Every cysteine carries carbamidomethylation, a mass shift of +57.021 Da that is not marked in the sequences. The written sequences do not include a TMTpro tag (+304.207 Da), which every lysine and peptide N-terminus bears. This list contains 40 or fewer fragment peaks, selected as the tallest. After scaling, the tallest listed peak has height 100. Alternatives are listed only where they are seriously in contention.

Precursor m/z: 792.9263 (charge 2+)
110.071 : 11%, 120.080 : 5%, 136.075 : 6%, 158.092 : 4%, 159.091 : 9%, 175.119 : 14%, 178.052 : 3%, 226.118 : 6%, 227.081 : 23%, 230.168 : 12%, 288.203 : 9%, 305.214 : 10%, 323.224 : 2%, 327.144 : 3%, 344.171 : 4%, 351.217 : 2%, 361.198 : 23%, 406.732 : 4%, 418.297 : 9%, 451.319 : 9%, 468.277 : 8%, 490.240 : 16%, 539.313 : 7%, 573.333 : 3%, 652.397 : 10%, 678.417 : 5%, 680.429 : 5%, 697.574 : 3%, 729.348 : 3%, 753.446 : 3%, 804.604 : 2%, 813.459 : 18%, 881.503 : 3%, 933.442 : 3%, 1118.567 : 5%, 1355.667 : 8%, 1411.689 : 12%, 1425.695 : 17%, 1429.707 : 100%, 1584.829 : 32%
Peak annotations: 175.12 y1; 361.20 y2; 490.24 y3; 933.44 y8; 468.28 b1; 539.31 b2; 652.40 b3; 753.45 b4; 881.50 b6; 158.09 y1-NH3; 344.17 y2-NH3; 1584.83 parent; 136.08 imm. Y; 159.09 imm. W; 305.21 intact tag
Best candidate: YALTGAVDEWR (confidence 90%)
Modifications: only the fixed ones; Chemical formula: C66[13C]7H110N16[15N]2O21; Calculated monoisotopic mass: 1583.8268 Da; Mass error: +7.1 ppm; Matched intensity: 35%; Cleavages seen: 8 of 10; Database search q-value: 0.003; Measured neutral mass: 1583.838 Da; Stretches of unproven order: G5-A6, V7-D8

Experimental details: The digest was prepared with trypsin. The instrument in this experiment was Orbitrap Exploris 480. Charge deconvolution was applied to those fragments whose charge was readable.